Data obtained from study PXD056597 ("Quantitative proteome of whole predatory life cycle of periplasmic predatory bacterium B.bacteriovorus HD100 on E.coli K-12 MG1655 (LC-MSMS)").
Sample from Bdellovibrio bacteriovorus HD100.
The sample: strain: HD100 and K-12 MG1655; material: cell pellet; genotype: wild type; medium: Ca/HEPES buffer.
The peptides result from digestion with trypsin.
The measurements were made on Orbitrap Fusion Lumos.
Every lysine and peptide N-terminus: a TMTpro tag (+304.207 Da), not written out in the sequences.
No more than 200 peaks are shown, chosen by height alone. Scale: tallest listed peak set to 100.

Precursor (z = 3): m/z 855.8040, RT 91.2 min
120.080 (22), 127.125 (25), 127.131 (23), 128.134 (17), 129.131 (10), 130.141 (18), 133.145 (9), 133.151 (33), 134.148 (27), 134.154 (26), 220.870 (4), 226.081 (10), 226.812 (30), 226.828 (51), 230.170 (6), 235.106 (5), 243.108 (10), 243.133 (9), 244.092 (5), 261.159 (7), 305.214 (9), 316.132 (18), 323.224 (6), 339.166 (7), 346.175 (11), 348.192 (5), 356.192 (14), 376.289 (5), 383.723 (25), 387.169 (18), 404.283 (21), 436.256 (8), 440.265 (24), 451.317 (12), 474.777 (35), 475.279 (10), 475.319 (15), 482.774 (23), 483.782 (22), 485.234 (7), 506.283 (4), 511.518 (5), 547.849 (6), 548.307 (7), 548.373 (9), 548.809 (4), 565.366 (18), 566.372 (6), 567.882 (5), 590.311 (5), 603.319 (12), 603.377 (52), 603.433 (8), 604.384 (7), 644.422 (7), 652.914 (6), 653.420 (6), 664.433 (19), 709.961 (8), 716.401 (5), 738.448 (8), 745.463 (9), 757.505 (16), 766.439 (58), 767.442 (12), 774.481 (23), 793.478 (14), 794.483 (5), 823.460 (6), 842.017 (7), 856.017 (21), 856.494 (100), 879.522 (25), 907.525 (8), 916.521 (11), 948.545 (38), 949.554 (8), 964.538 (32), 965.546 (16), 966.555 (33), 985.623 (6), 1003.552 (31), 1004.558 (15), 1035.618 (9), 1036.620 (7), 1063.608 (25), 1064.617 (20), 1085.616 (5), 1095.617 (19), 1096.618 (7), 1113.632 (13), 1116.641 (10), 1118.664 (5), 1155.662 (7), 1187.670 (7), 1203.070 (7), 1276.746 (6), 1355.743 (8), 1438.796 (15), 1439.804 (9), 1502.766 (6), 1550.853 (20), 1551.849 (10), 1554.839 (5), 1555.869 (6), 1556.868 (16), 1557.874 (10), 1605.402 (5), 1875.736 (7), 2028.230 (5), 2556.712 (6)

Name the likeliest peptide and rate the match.
FLVENGVPAM(+15.99)AISSLLTQAQR
Match confidence: 99%
Close rivals: none in contention

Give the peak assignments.
* 133.15 = tag reporter
* 964.54 = b6
* 1003.55 = y9
* 134.15 = tag reporter
* 134.15 = tag reporter
* 127.13 = tag reporter
* 1063.61 = b7
* 879.52 = a5
* 127.13 = tag reporter
* 120.08 = F immonium
* 1064.62 = b7 13C
* 664.43 = b3
* 130.14 = tag reporter
* 565.37 = b2
* 128.13 = tag reporter
* 965.55 = b6 13C
* 1004.56 = y9 13C
* 1438.80 = y14-CH4SO
* 793.48 = b4
* 603.32 = y5
* 916.52 = y8
* 1116.64 = y10
* 129.13 = tag reporter
* 1035.62 = a7
* 1439.80 = y14-CH4SO 13C
* 133.15 = tag reporter
* 305.21 = tag ion
* 907.53 = b5
* 1187.67 = y11
* 1036.62 = a7 13C
* 566.37 = b2 13C
* 794.48 = b4 13C
* 716.40 = y6

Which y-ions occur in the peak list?
y5, y6, y8, y9, y10 and y11.

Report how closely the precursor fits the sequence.
A theoretical m/z of 855.8058 puts the error at -2.2 ppm.